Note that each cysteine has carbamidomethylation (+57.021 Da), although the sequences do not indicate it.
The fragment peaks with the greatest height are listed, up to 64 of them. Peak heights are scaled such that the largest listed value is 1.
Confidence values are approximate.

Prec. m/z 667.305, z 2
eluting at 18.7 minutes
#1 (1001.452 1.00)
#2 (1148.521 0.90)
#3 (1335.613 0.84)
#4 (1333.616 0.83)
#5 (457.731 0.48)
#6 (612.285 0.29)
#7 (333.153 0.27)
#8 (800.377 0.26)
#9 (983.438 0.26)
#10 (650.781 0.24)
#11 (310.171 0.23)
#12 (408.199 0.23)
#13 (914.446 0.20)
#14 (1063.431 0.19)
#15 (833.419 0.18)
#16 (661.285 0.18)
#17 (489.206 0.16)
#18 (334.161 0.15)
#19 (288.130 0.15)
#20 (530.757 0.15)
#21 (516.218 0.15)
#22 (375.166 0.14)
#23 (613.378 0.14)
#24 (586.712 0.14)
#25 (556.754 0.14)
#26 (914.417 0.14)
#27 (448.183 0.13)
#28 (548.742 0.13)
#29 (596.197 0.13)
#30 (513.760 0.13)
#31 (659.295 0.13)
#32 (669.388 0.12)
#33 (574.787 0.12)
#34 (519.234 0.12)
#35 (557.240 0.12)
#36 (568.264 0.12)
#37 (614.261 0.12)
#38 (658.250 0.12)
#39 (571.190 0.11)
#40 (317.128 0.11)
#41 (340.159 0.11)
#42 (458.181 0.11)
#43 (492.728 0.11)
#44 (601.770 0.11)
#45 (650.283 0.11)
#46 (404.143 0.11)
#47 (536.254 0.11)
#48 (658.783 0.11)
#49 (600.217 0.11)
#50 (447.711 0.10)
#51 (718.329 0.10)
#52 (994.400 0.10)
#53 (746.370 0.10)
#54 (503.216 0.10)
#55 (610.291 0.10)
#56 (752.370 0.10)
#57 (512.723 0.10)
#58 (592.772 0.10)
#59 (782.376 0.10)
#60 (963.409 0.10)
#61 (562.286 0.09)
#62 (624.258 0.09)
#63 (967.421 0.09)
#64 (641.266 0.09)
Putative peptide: NAFSNSTTNSYK
Posterior probability: 99%
Modified residues: none
Monoisotopic mass: 1332.5946 Da
Bond coverage: 6 of 11
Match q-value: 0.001
Precursor neutral mass: 1332.595 Da
Cleavage: one end was not made by the enzyme
Stretches of unproven order: S6-S10, Y11-K12
Interpreted peaks: 310.171 (y2); 333.153 (b3); 516.218 (b5-H2O); 601.770 (y11-NH3++); 610.291 (y11++); 658.783 (prec-NH3++); 782.376 (y7-H2O); 800.377 (y7); 914.417 (y8); 983.438 (y9-H2O); 1001.452 (y9); 1148.521 (y10)

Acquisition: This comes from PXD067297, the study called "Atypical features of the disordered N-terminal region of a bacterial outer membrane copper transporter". The sample originates from Caulobacter vibrioides NA1000. Peptides were generated by digestion with trypsin. The mass spectrometer used for acquisition was timsTOF Pro.